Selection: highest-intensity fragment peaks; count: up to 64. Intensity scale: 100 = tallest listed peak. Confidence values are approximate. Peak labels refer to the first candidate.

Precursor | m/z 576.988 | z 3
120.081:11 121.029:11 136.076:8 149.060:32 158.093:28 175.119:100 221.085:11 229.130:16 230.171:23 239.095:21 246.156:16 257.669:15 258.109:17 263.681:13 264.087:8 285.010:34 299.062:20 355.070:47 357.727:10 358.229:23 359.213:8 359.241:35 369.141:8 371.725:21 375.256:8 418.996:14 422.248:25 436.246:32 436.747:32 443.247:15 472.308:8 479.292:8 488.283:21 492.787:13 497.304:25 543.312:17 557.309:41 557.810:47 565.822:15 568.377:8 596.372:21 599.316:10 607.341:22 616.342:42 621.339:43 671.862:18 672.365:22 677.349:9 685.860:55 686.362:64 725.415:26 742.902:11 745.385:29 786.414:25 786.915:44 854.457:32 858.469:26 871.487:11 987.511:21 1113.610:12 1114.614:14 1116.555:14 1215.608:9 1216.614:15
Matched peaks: 175.119 (y1), 246.156 (y2), 359.241 (y3), 488.283 (y4), 616.342 (y5), 745.385 (y6), 858.469 (y7), 987.511 (y8), 1116.555 (y9), 686.362 (y11++), 358.229 (b1), 257.669 (b2++), 371.725 (b4++), 871.487 (b5), 436.246 (b5++), 492.787 (b6++), 1113.610 (b7), 557.309 (b7++), 621.339 (b8++), 685.860 (b9++), 158.093 (y1-NH3), 229.130 (y2-NH3), 599.316 (y5-NH3), 497.304 (b2-NH3), 596.372 (b3-NH3), 725.415 (b4-NH3), 854.457 (b5-NH3), 677.349 (b9-NH3++), 258.109 (int. EQ), 230.171 (intact tag), 436.747 (b5++ isotope), 557.810 (b7++ isotope), 1114.614 (b7 isotope)
Assignment: [TMT6plex]-QRVEELEQELAR
Confidence: 0.99
Molecular formula: C70[13C]4H126N21[15N]O25; Share of listed intensity explained: 64%; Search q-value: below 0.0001; From protein: Ubiquitin-like modifier-activating enzyme 5 (Uba5, Q8VE47); Location: 10-21; Species: Mus musculus; Order not fixed by the main ion series: none

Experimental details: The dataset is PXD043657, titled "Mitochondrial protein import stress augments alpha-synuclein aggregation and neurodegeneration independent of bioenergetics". The material is from Mus musculus. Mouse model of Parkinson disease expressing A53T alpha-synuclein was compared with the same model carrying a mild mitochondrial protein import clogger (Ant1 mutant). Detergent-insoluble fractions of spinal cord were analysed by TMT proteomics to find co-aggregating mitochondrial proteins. Recorded for this sample: material: spinal cord, Triton X-100 insoluble fraction; extract: 0.5% Triton X-100 insoluble fraction. Proteolytic enzyme: trypsin. Instrument | Orbitrap Fusion Lumos.